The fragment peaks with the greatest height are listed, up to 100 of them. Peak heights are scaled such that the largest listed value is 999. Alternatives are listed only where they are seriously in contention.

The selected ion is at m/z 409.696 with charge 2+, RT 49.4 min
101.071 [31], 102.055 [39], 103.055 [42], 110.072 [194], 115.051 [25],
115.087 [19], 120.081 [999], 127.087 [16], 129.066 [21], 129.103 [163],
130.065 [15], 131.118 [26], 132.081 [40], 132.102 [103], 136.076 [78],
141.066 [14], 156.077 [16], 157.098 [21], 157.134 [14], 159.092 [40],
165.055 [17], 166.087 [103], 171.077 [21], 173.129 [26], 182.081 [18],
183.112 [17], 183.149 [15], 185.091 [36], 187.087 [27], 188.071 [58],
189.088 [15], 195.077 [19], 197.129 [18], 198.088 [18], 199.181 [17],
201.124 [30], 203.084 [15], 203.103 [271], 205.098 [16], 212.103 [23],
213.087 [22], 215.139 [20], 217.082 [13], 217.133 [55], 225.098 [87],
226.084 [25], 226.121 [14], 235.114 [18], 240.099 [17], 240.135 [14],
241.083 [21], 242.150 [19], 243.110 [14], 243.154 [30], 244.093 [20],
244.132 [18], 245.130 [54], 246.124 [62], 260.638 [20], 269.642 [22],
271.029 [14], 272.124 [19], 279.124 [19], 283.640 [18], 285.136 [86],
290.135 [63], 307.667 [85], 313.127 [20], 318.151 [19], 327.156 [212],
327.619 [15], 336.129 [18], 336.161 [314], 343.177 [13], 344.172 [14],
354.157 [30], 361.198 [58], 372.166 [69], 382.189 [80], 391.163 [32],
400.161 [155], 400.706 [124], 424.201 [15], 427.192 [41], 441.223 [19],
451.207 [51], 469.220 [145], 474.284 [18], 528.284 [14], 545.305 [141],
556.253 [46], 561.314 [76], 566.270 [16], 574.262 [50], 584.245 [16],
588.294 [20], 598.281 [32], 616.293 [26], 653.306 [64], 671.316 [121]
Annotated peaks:
ion	m/z
y2 +PS	203.103
y3 +S	290.135
y4 +H	427.192
y5 +F	574.262
y6 +P	671.316
y6++	336.161
b2 +FP	245.130
b5 +FHS	616.293
y2-H2O	185.091
y3-H2O	272.124
y4-H2O++	205.098
y5-H2O	556.253
y6-H2O	653.306
y6-H2O++	327.156
b5-H2O	598.281
a2	217.133
a5	588.294
int. HS	225.098
int. FH	285.136
int. FHS-H2O	354.157
int. FHS	372.166
int. PFH	382.189
int. PFHS	469.220
int. PFHSP	566.270
immonium H	110.072
immonium F	120.081
Assignment: FPFHSPS
How sure: 0.99
PTMs: none | Molecular formula: C40H51N9O10 | Backbone bonds with an ion: 5 of 6 | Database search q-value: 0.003 | From protein: Alpha-crystallin B chain (CRYAB, P02511) | Location: 15-21 | Cleavage: one end was not made by the enzyme

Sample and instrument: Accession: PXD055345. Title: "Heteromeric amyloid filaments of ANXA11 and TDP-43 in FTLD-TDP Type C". Sample origin: Homo sapiens. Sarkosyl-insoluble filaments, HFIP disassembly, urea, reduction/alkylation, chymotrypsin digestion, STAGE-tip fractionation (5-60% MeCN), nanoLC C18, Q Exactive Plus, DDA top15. Sample details: material: prefrontal cortex, sarkosyl-insoluble filament extract; clinical group: FTLD-TDP type C; extract: sarkosyl-insoluble, chymotrypsin digest; fraction: 1. enzyme=chymotrypsin. Spectra from Q Exactive Plus, fragmentation method HCD.